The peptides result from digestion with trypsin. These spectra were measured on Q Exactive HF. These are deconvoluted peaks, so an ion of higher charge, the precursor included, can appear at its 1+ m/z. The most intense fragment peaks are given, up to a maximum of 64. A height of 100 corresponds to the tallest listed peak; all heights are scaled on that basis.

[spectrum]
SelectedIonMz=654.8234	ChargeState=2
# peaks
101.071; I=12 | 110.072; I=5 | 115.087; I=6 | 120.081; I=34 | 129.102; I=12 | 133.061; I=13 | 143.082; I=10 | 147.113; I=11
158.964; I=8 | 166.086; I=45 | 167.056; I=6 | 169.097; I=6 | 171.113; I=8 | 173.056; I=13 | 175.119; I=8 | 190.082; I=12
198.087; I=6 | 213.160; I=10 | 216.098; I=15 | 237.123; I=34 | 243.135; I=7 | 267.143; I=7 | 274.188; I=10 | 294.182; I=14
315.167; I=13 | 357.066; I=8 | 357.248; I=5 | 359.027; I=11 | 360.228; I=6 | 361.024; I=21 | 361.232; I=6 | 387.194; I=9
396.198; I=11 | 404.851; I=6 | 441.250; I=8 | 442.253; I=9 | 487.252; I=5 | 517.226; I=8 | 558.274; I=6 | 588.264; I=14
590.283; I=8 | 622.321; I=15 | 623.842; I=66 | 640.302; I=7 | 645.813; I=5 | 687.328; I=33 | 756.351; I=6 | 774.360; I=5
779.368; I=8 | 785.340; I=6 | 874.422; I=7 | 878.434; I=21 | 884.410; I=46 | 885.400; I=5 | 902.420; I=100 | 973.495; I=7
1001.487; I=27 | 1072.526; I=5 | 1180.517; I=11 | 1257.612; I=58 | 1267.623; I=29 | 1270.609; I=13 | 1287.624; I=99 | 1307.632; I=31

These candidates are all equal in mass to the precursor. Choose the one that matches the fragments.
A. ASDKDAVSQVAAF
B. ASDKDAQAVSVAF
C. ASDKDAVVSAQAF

A - ASDKDAVSQVAAF.

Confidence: 99%
Marked peaks:
| m/z | ion |
|---|---|
| 902.42 | b9 |
| 884.41 | b9-H2O |
| 166.09 | y1 |
| 237.12 | y2 |
| 120.08 | imm F |
| 687.33 | b7 |
| 1001.49 | b10 |
| 622.32 | y6 |
| 588.26 | b6 |
| 315.17 | internal-KDA |
| 101.07 | imm Q |
| 517.23 | b5 |
| 973.50 | a10 |
| 874.42 | a9 |
| 756.35 | b8-H2O |
| 1072.53 | b11 |
| 645.81 | precursor-H2O++ |
| 774.36 | b8 |
| 885.40 | b9-NH3 |